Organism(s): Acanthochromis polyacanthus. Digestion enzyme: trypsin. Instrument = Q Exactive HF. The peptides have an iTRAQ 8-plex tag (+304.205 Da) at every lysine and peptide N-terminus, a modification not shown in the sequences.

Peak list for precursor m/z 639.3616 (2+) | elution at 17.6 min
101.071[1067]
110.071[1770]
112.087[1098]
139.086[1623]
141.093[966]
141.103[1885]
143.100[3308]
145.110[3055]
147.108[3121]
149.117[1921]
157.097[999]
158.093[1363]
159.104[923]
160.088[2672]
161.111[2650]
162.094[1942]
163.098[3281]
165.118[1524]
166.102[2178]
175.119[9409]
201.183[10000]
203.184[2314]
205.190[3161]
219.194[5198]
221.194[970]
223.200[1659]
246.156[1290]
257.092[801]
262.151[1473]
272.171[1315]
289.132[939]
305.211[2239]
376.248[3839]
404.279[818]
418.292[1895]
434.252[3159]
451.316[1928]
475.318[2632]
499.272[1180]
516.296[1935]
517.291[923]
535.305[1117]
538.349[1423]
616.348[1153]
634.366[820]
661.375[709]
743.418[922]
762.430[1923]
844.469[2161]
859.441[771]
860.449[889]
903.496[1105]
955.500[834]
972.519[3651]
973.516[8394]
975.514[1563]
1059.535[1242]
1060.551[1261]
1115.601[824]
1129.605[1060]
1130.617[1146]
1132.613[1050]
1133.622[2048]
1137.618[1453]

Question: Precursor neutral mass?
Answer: 1276.709 Da, found by subtracting 1.00728 from the m/z and multiplying the difference by 2.

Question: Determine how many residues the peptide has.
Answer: 8 residues in total.

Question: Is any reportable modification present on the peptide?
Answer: No, there is none to report.

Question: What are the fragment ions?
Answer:
m/z 175.119: y1 +R
m/z 516.296: y4 +PLM
m/z 743.418: y6 +VQ
m/z 844.469: y7 +T
m/z 434.252: b1 +E
m/z 535.305: b2 +T
m/z 634.366: b3 +V
m/z 762.430: b4 +Q
m/z 158.093: y1-NH3
m/z 289.132: y2-NH3
m/z 499.272: y4-NH3
m/z 517.291: b2-H2O
m/z 101.071: imm. Q
m/z 112.087: imm. R-NH3
m/z 305.211: intact tag

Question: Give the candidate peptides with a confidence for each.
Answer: ETVQPLMR [almost certain, 99%]

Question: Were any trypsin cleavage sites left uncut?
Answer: None.